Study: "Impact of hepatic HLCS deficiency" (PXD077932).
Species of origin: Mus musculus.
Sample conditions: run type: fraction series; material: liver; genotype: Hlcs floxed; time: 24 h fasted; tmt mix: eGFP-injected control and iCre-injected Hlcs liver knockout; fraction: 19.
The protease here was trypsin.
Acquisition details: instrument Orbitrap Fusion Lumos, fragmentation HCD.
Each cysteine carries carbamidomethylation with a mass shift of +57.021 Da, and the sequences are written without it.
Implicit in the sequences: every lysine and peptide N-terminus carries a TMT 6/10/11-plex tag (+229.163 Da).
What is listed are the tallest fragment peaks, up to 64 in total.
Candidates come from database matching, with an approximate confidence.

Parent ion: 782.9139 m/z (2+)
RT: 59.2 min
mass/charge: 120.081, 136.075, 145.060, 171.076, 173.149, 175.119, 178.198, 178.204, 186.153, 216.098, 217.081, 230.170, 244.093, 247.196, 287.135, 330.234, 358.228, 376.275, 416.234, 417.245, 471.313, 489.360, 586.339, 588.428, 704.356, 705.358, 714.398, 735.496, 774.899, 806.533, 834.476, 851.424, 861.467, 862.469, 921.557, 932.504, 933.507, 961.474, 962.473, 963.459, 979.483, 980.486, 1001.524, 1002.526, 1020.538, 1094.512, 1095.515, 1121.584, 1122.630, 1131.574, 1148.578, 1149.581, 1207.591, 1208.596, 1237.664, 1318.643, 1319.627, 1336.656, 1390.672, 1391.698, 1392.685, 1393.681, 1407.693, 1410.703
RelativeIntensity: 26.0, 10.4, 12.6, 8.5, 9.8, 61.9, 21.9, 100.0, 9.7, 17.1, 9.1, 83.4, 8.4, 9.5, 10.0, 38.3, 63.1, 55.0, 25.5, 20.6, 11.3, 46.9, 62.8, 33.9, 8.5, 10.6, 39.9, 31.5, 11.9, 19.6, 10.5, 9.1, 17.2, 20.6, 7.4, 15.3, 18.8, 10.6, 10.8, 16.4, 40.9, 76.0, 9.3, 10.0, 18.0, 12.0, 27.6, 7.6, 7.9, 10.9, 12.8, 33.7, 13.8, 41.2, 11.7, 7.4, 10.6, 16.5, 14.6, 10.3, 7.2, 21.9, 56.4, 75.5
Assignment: QIDQFASEIER
Probability: 99%
Alternative assignments: nothing close
Molecular formula: C65[13C]4H110N17[15N]O23; Calculated mass: 1563.8096 Da; Precursor mass error: +2.3 ppm; Matched intensity: 37%; Bond coverage: 8 of 10; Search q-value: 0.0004; Protein: Dehydrogenase/reductase SDR family member 6 (Bdh2, Q8JZV9); Protein positions: 64-74; Species: Mus musculus
Ions assigned:
  175.119 y1+
  417.245 y3+
  704.356 y6+
  851.424 y7+
  979.483 y8+
  1094.512 y9+
  1207.591 y10+
  358.228 b1+
  471.313 b2+
  586.339 b3+
  714.398 b4+
  861.467 b5+
  932.504 b6+
  1148.578 b8+
  287.135 y2-NH3+
  961.474 y8-H2O+
  1001.524 b7-H2O+
  330.234 a1+
  120.081 imm F
  230.170 cleaved tag
  962.473 y8-H2O+ isotope
  1002.526 b7-H2O+ isotope